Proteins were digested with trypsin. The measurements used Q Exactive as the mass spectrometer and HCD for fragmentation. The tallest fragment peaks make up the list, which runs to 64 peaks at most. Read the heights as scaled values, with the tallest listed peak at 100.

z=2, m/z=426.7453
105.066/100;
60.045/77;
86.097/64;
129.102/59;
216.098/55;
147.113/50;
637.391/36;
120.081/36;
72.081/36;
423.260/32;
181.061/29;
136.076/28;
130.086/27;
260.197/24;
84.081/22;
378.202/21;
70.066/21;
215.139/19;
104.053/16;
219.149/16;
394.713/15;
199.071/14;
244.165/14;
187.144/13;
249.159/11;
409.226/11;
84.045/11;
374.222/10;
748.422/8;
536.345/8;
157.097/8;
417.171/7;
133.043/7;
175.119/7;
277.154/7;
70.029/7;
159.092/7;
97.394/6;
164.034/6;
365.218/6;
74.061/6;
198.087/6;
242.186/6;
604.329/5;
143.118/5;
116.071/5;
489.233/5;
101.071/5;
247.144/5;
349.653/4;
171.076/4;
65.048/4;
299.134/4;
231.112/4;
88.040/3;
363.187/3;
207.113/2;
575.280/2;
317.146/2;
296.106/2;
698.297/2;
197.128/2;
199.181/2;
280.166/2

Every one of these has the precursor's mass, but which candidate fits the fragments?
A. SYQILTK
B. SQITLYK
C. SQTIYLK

C - SQTIYLK. In terms of matched b and y ions, the counts are 1 for A, 4 for B and 7 for C.

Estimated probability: 99%
Ions assigned:
m/z 60.045: a1+
m/z 74.061: immonium T
m/z 84.045: immonium Q-NH3
m/z 84.081: immonium K-NH3
m/z 86.097: immonium L/I
m/z 101.071: immonium Q
m/z 129.102: y1-H2O+
m/z 130.086: y1-NH3+
m/z 136.076: immonium Y
m/z 147.113: y1+
m/z 187.144: TI-CO internal
m/z 197.128: TI-H2O internal
m/z 198.087: b2-H2O+
m/z 199.071: b2-NH3+
m/z 215.139: TI internal
m/z 216.098: b2+
m/z 242.186: y2-H2O+
m/z 249.159: IY-CO internal
m/z 260.197: y2+
m/z 277.154: IY internal
m/z 299.134: b3-H2O+
m/z 317.146: b3+
m/z 374.222: y6-H2O++
m/z 378.202: TIY internal
m/z 423.260: y3+
m/z 536.345: y4+
m/z 575.280: b5-H2O+
m/z 637.391: y5+
m/z 748.422: y6-NH3+